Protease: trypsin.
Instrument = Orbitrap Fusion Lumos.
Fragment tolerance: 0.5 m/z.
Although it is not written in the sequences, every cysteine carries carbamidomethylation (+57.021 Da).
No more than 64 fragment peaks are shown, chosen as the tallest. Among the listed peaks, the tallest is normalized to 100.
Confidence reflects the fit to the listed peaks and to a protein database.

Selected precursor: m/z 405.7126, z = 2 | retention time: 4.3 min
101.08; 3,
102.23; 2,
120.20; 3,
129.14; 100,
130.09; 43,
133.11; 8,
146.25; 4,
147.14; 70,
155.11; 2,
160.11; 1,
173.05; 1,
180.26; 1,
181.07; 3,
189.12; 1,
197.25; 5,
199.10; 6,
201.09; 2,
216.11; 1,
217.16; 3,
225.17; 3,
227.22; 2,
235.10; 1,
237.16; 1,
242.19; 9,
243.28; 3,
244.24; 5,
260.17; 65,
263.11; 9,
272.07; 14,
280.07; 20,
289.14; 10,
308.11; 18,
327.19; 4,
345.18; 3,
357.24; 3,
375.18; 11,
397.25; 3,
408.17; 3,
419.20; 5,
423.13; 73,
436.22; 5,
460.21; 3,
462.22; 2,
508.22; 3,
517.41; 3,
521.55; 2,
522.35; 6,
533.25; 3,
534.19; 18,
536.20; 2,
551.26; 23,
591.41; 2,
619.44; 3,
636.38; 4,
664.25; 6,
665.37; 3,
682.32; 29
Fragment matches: 147.14 = y1 | 289.14 = y3 | 551.26 = y5 | 682.32 = y6 | 260.17 = b2 | 522.35 = b4 | 129.14 = y1-H2O | 201.09 = y2-NH3 | 272.07 = y3-NH3 | 533.25 = y5-H2O | 534.19 = y5-NH3 | 242.19 = b2-H2O | 101.08 = a1 | 120.20 = imm(F)
Peptide call: KMFDAAK
Probability correct: 80%
Other contenders: KMDFAAK (5%); another sequence or form (15%)
Measured neutral mass: 809.411 Da